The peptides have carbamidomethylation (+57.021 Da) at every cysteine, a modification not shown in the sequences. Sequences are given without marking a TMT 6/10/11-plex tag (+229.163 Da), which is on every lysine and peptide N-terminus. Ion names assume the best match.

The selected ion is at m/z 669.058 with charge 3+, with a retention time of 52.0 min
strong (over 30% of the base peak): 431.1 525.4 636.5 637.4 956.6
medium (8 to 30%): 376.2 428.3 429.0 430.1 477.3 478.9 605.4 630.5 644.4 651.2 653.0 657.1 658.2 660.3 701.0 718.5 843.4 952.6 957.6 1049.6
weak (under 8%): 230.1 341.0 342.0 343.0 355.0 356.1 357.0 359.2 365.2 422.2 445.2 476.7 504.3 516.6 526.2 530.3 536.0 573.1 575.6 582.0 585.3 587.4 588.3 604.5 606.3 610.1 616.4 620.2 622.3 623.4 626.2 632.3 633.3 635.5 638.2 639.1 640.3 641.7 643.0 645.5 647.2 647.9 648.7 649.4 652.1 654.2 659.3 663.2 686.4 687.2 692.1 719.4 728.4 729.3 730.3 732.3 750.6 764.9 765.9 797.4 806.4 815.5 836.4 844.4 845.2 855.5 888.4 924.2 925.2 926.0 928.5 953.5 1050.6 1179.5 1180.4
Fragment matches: 376.2 [y1], 477.3 [y2], 605.4 [y3], 718.5 [y4], 855.5 [y5], 428.3 [y5^2+], 952.6 [y6], 1049.6 [y7], 525.4 [y7^2+], 431.1 [b2], 530.3 [b3], 843.4 [b6], 956.6 [b7], 478.9 [b7^2+], 644.4 [b10^2+], 701.0 [b11^2+], 764.9 [b12^2+], 587.4 [y3-H2O], 588.3 [y3-NH3], 606.3 [y3 isotope], 719.4 [y4 isotope], 844.4 [b6 isotope], 953.5 [y6 isotope], 957.6 [b7 isotope], 1050.6 [y7 isotope]
Leading candidate: SNVQANLPPHIQTK - high, 99%
Modifications: only the fixed ones; Theoretical neutral mass: 2004.1522 Da; Intensity explained: 52%; Source protein: Protein N-lysine methyltransferase METTL21A (METTL21A, Q8WXB1); Residues: 104-117; Measured neutral mass: 2004.152 Da

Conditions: The sample material stems from Homo sapiens. The sample: run type: fraction series; strain: Jurkat; material: cells; health: T-cell acute lymphoblastic leukemia cell line; time: 4 hours; tmt channels: vehicle (DMSO) x3, ALV1 1 µM, ALV2 1 µM; fraction: 2. Cleavage enzyme: trypsin. Mass spectrometer: Orbitrap Fusion Lumos. Fragmentation method: CID. Fragment tolerance: 0.5 m/z.